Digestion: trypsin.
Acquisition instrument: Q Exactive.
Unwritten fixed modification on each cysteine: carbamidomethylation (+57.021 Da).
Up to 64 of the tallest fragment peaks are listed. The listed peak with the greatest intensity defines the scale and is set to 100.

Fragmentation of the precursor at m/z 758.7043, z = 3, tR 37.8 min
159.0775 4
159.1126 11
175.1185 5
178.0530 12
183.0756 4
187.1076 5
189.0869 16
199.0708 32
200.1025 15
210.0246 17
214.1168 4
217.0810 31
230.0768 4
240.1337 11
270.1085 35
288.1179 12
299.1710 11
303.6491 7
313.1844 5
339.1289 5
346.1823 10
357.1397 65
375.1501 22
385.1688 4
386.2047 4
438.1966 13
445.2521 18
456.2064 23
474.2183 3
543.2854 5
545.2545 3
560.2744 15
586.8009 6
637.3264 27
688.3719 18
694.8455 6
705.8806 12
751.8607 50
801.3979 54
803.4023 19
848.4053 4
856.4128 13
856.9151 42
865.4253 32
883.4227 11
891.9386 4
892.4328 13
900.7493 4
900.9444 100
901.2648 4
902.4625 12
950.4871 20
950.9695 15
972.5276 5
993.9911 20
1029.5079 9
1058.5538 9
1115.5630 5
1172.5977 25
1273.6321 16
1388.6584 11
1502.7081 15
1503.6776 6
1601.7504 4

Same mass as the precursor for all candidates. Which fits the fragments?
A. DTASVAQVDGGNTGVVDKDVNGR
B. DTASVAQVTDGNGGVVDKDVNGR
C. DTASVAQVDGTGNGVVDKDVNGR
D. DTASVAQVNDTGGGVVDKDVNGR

DTASVAQVNDTGGGVVDKDVNGR, listed as D.

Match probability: 0.99
Identified fragments: 159.0775 = int. AS; 159.1126 = int. SV-CO; 175.1185 = y1; 187.1076 = int. SV; 189.0869 = a2; 199.0708 = b2-H2O; 200.1025 = int. AQ; 214.1168 = int. VN; 217.0810 = b2; 230.0768 = int. ND; 270.1085 = b3-H2O; 288.1179 = b3; 299.1710 = int. VAQ; 313.1844 = int. GGVV; 346.1823 = y3; 357.1397 = b4-H2O; 375.1501 = b4; 386.2047 = int. SVAQ; 445.2521 = y4; 456.2064 = b5-H2O; 474.2183 = b5; 545.2545 = b6; 560.2744 = y5; 586.8009 = y12++; 637.3264 = y13++; 688.3719 = y6; 694.8455 = y14++; 751.8607 = y15++; 801.3979 = y16++; 803.4023 = y7; 856.4128 = y17-H2O++; 856.9151 = y17-NH3++; 865.4253 = y17++; 891.9386 = y18-H2O++; 892.4328 = y18-NH3++; 900.9444 = y18++; 902.4625 = y8; 950.4871 = y19++; 993.9911 = y20++; 1029.5079 = y21++; 1058.5538 = y10; 1115.5630 = y11; 1172.5977 = y12; 1273.6321 = y13; 1388.6584 = y14; 1502.7081 = y15